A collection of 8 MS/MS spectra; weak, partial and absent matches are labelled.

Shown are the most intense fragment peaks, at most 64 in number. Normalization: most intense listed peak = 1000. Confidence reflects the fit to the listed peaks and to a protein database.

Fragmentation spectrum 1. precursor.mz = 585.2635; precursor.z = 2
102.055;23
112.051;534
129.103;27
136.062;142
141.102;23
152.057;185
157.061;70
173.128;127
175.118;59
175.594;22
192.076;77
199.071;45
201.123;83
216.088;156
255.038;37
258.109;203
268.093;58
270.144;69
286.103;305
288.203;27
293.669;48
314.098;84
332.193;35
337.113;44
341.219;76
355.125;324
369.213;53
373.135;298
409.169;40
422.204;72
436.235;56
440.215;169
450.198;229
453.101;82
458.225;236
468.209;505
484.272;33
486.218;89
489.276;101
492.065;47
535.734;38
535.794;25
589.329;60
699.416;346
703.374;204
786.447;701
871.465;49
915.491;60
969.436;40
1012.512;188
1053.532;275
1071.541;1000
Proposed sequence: S(+79.97)SESLPSNIR - 0.50; SS(+79.97)ESLPSNIR - 0.45
Too few site-determining ions to place the modification firmly.
Species: Exaiptasia diaphana | Observed mass: 1168.512 Da
Peaks accounted for (top candidate): immonium E at 102.055 | b2-H3PO4 at 157.061 | y1 at 175.118 | b2 at 255.038 | b3-H3PO4 at 286.103 | y2 at 288.203 | y5++ at 293.669 | b4-H3PO4 at 373.135 | b4-H2O at 453.101 | b5-H3PO4 at 486.218 | y4 at 489.276 | y6 at 699.416 | y7 at 786.447 | y8 at 915.491

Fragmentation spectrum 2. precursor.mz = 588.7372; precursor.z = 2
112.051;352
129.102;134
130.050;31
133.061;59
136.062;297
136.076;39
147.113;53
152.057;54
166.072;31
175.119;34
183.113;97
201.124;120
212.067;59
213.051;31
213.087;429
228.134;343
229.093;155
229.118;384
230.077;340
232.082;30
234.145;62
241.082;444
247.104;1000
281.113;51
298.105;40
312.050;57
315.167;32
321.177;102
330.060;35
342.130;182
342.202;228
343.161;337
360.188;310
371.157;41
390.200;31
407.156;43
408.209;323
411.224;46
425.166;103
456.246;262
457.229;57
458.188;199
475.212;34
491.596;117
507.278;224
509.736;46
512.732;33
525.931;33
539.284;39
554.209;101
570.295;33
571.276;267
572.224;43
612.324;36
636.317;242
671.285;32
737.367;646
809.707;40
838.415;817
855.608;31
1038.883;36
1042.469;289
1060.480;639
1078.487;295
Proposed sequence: (+42.01)-S(+79.97)ETTEVSSSK - 0.99
Modifications: acetylation on the N-terminus and phosphorylation on S1 | Species: Exaiptasia diaphana | Observed mass: 1175.460 Da
Peaks accounted for: y1-H2O at 129.102 | y1 at 147.113 | y2 at 234.145 | b2-H3PO4 at 241.082 | y3 at 321.177 | b3-H3PO4 at 342.130 | y4-H2O at 390.200 | y4 at 408.209 | y5 at 507.278 | b5-H3PO4 at 572.224 | y6 at 636.317 | b6-H3PO4 at 671.285 | y7 at 737.367 | y8 at 838.415

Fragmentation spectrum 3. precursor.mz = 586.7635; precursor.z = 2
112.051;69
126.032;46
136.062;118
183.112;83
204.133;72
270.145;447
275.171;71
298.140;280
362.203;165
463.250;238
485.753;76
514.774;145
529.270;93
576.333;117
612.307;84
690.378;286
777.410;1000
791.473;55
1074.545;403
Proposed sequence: DS(+79.97)LSNLTSAGK - 0.98
Modifications: phosphorylation on S2 | Species: Exaiptasia diaphana | Observed mass: 1171.512 Da
Peaks accounted for: y2 at 204.133 | y3 at 275.171 | b3-H3PO4 at 298.140 | y4 at 362.203 | y5 at 463.250 | y6 at 576.333 | y7 at 690.378 | y8 at 777.410

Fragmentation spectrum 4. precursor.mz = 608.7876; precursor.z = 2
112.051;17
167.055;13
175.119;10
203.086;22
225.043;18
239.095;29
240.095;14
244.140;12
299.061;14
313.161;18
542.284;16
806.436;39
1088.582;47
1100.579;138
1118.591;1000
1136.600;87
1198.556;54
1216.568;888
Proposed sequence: RSS(+79.97)TGSLVSSR - 0.70; RS(+79.97)STGSLVSSR - 0.10; other - 0.20
Too few site-determining ions to place the modification firmly.
Observed mass: 1215.561 Da
Peaks accounted for (top candidate): y1 at 175.119 | b2 at 244.140 | b3-H3PO4 at 313.161 | y8 at 806.436 | precursor at 1216.568

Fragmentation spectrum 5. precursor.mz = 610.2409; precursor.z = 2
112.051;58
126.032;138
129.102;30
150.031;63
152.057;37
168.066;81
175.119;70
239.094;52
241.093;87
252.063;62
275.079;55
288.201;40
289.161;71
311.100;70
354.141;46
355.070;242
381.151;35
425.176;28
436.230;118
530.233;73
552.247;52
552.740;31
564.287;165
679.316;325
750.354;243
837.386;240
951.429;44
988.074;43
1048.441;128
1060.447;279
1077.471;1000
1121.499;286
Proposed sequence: TS(+79.97)NSADQFNR - 0.55; T(+79.97)SNSADQFNR - 0.40
Too few site-determining ions to place the modification firmly.
Species: Exaiptasia diaphana | Observed mass: 1218.467 Da
Peaks accounted for (top candidate): y1 at 175.119 | y2 at 289.161 | y3 at 436.230 | y4 at 564.287 | y5 at 679.316 | y6 at 750.354 | y7 at 837.386 | y8 at 951.429

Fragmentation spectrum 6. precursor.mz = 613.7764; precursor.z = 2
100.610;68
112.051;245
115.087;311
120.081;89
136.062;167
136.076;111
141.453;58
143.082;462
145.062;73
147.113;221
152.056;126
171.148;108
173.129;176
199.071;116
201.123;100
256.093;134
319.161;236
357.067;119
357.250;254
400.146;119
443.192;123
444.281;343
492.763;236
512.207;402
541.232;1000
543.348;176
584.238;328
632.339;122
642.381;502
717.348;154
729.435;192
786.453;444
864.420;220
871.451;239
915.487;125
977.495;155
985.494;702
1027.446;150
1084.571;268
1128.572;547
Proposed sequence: SGS(+79.97)EGWVSPLK - 0.90; S(+79.97)GSEGWVSPLK - 0.05
Too few site-determining ions to place the modification firmly.
Modifications: phosphorylation on S3 | Observed mass: 1225.538 Da
Peaks accounted for (top candidate): b2 at 145.062 | y1 at 147.113 | y3 at 357.250 | b5-H3PO4 at 400.146 | y4 at 444.281 | y9-H3PO4++ at 492.763 | y5 at 543.348 | y6 at 729.435 | y7 at 786.453 | y8 at 915.487

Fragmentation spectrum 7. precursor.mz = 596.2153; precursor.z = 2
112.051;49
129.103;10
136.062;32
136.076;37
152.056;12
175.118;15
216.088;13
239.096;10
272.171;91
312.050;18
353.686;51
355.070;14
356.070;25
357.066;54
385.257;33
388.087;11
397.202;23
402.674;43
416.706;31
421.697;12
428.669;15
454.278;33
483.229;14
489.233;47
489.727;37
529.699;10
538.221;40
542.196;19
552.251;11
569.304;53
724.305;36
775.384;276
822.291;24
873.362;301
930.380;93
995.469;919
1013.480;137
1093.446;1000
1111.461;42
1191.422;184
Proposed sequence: YGS(+79.97)HDS(+79.97)LPR - 0.95
Modifications: phosphorylation on S3 and phosphorylation on S6 | Species: Exaiptasia diaphana | Observed mass: 1190.416 Da
Peaks accounted for: immonium Y at 136.076 | y1 at 175.118 | y2 at 272.171 | y6-H3PO4++ at 353.686 | y3 at 385.257 | b3 at 388.087 | y6++ at 402.674 | y4-H3PO4 at 454.278 | b5-H3PO4 at 542.196 | y4 at 552.251 | y5-H3PO4 at 569.304 | b7-H3PO4 at 822.291 | y7-H3PO4 at 873.362 | y8-H3PO4 at 930.380 | precursor at 1191.422

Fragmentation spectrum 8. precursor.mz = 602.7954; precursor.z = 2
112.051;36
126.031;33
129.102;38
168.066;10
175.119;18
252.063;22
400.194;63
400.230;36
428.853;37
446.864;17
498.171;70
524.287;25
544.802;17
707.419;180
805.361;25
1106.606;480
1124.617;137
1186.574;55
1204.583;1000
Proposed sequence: SSRS(+79.97)PPIPQR - 0.70; SS(+79.97)RSPPIPQR - 0.10; S(+79.97)SRSPPIPQR - 0.10
Too few site-determining ions to place the modification firmly.
Species: Exaiptasia diaphana | Observed mass: 1203.576 Da
Peaks accounted for (top candidate): y1 at 175.119 | b4-H3PO4 at 400.194 | y3 at 400.230 | b4 at 498.171 | y6 at 707.419 | b7 at 805.361 | precursor at 1204.583

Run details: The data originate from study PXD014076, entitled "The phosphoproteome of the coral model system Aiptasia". Sample organism: Exaiptasia diaphana. Conditions of this sample: material: whole anemones; extract: TiO2 phosphopeptide enrichment after high pH fractionation. Enzyme used for proteolysis: trypsin. Fragments with a clear isotope pattern were recalculated as singly charged ions.